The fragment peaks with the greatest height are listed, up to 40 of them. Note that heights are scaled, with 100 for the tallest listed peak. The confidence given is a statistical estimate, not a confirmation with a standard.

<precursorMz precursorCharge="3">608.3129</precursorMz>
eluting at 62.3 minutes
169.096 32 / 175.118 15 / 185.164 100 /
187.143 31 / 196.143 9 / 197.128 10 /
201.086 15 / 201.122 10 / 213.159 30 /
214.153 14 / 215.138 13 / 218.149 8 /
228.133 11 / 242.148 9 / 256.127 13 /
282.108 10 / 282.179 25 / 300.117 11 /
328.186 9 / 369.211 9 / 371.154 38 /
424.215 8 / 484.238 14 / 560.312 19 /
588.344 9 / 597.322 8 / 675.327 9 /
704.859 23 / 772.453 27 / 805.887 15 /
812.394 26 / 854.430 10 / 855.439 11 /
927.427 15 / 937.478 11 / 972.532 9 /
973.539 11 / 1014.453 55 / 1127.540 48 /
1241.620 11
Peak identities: a2+ (185.164), y9+ (1014.453), y10+ (1127.540), internal DSPA (371.154), internal PA (169.096), b2+ (213.159), y7+ (812.394), internal PAI (282.179), y13++ (704.859), y5+ (560.312), y8+ (927.427), y1+ (175.118), y15++ (805.887), internal SPA (256.127), internal DSP (300.117), internal DSP-H2O (282.108), internal IS (201.122), b3+ (328.186), internal SPAI (369.211), internal PAIISD (597.322)
Peptide: LVDSPAIISDHDNAVTR
ID confidence: 0.99
Chemical formula: C77H127N23O28; Theoretical neutral mass: 1821.9221 Da; Precursor error: -2.9 ppm; Explained intensity: 67%; Measured neutral mass: 1821.917 Da; Order not shown by the fragments: L1-V2, P5-I7, H11-D12, N13-T16

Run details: The peptides result from digestion with trypsin. What were the spectra measured on? Q Exactive.